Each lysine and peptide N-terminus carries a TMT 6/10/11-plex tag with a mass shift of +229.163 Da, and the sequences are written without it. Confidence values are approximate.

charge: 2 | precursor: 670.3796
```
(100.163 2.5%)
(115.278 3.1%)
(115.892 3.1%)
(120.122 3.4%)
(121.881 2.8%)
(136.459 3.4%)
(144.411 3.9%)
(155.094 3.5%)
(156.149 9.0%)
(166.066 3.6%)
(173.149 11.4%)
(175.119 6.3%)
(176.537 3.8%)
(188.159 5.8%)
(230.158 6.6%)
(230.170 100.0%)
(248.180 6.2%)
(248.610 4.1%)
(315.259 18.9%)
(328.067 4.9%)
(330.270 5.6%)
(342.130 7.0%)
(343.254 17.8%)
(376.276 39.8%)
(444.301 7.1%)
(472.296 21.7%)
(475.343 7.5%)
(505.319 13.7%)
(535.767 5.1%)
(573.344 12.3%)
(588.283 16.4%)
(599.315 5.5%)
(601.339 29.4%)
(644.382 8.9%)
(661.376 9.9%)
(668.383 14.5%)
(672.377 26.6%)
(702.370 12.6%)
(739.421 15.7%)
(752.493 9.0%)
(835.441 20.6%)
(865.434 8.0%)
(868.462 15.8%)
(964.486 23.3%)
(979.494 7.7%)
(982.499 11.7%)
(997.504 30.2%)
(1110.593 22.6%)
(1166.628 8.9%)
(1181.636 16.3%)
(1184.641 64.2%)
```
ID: LEEAYEK
How sure: medium
Could also be: IEEAYEK, very low
I/L variants: identical fragment masses.
Precursor neutral mass: 1338.745 Da
Fragment matches under the best match: {"tag ion": 230.170, "a1": 315.259, "b1": 343.254, "y1": 376.276, "a2": 444.301, "b2": 472.296, "y2": 505.319, "a3": 573.344, "b3": 601.339, "a4": 644.382, "p-H2O++": 661.376, "y3": 668.383, "b4": 672.377, "y4": 739.421, "b5": 835.441, "y5": 868.462, "b6": 964.486, "y6-H2O": 979.494, "y6": 997.504}

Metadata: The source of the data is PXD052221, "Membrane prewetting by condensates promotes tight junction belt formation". Sample species: Canis lupus familiaris. Experimental condition: strain: MDCK-II. Proteins were proteolysed with trypsin. Analysis was carried out on Orbitrap Fusion Lumos.